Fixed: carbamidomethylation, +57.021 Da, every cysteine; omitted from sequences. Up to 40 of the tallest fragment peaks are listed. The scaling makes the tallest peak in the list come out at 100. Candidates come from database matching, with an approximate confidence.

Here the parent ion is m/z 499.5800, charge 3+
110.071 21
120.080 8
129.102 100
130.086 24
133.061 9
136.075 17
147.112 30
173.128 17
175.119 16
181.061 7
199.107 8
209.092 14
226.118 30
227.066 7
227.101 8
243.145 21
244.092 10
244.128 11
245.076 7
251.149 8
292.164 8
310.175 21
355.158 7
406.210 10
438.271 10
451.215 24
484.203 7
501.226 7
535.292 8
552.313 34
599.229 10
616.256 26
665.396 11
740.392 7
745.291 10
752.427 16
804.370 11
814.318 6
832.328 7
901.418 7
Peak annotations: 147.112 y1 | 310.175 y2 | 438.271 y3 | 552.313 y4 | 665.396 y5 | 752.427 y6 | 244.128 b2 | 501.226 b4 | 616.256 b5 | 745.291 b6 | 832.328 b7 | 129.102 y1-H2O | 130.086 y1-NH3 | 292.164 y2-H2O | 226.118 b2-H2O | 227.101 b2-NH3 | 355.158 b3-NH3 | 484.203 b4-NH3 | 599.229 b5-NH3 | 814.318 b7-H2O | 227.066 int. ED-H2O | 243.145 int. NK | 244.092 int. DQ | 245.076 int. ED | 406.210 int. NKY | 136.075 imm Y
Proposed peptide: KDQEDESLNKYK (confident, 99%)
Formula: C63H101N17O25 | Calculated mass: 1495.7155 Da | Precursor error: +1.8 ppm | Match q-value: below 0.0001 | Source protein: ARHGDI (MEDL_63988, A0A8S3VBZ6) | Protein positions: 37-48 | Order not fixed by the main ion series: K1-D2, Q3-E4

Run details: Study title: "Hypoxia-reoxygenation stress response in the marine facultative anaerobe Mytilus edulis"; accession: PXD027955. organism=Mytilus edulis. Conditions of this sample: material: digestive gland mitochondria; extract: phosphoprotein enrichment; treatment: hypoxia-reoxygenation (10 min anoxia, 15 min reoxygenation). enzyme=trypsin. These spectra were measured on Q Exactive.